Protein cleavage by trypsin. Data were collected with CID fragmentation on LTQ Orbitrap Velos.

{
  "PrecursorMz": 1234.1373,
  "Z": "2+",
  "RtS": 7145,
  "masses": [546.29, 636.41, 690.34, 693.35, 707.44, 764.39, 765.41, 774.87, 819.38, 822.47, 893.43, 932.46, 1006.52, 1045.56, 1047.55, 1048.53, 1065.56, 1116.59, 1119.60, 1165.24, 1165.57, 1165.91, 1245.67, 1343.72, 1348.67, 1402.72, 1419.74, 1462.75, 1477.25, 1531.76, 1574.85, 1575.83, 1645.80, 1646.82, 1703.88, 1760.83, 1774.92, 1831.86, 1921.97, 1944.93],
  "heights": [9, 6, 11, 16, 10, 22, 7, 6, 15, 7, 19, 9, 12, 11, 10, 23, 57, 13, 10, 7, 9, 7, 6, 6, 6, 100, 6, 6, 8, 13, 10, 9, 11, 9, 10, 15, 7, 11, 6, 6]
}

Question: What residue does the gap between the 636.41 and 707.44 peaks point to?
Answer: The observed gap, 71.03, agrees with the residue mass of alanine (A), 71.04.

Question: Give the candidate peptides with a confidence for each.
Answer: GPVAVVLADNEPGELLEAFEELR (prob. 0.99)

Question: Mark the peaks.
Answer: y4 at 546.29; b7 at 636.41; y5 at 693.35; b8 at 707.44; y6 at 764.39; b9 at 822.47; y7 at 893.43; y8 at 1006.52; b11-H2O at 1047.55; b11-NH3 at 1048.53; b11 at 1065.56; y9 at 1119.60; b14 at 1348.67; y12 at 1402.72; y13 at 1531.76; b16 at 1574.85; y14 at 1645.80; b17 at 1703.88; y15 at 1760.83; b18 at 1774.92; y16 at 1831.86

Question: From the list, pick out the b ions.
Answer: b7, b8, b9, b11, b14, b16, b17 and b18.